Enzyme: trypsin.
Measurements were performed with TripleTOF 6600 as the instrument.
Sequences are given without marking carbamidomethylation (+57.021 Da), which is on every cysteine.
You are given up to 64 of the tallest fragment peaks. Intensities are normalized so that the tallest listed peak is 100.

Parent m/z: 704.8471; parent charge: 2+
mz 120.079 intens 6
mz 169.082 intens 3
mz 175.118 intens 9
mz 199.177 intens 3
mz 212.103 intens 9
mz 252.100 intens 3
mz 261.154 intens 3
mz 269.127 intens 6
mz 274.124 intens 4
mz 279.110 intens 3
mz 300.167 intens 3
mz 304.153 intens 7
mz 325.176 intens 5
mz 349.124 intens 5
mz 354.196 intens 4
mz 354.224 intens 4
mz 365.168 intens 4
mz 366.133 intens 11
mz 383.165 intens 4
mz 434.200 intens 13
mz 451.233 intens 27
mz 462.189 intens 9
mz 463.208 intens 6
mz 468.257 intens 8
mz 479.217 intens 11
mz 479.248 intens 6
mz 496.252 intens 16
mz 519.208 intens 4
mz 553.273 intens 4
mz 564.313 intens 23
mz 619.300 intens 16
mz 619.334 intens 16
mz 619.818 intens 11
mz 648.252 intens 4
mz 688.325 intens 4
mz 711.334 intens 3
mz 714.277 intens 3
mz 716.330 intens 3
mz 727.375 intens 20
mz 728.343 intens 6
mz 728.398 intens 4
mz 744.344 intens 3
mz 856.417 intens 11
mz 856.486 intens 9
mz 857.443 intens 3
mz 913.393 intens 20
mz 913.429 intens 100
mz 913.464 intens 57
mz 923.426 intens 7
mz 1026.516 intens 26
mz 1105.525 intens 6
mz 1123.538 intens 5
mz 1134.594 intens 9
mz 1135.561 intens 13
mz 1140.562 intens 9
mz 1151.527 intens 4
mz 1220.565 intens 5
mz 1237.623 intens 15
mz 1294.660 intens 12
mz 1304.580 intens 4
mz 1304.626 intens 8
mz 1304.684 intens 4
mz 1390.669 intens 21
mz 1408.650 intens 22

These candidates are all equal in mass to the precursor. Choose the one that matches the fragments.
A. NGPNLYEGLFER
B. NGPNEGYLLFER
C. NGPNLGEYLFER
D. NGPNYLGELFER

Chosen: C (NGPNLGEYLFER). The matched b and y ions number 12 for A, 10 for B, 15 for C and 11 for D.

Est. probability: 0.99
Labelled peaks:
y1	175.118
y3	451.233
y4	564.313
y5	727.375
y6	856.417
y7	913.429
y8	1026.516
y9	1140.562
y10	1237.623
y11	1294.660
b3	269.127
b4	383.165
b5	496.252
b6	553.273
b10	1105.525
y3-NH3	434.200
y9-NH3	1123.538
b3-NH3	252.100
b5-NH3	479.217
a5	468.257
int PN	212.103
imm F	120.079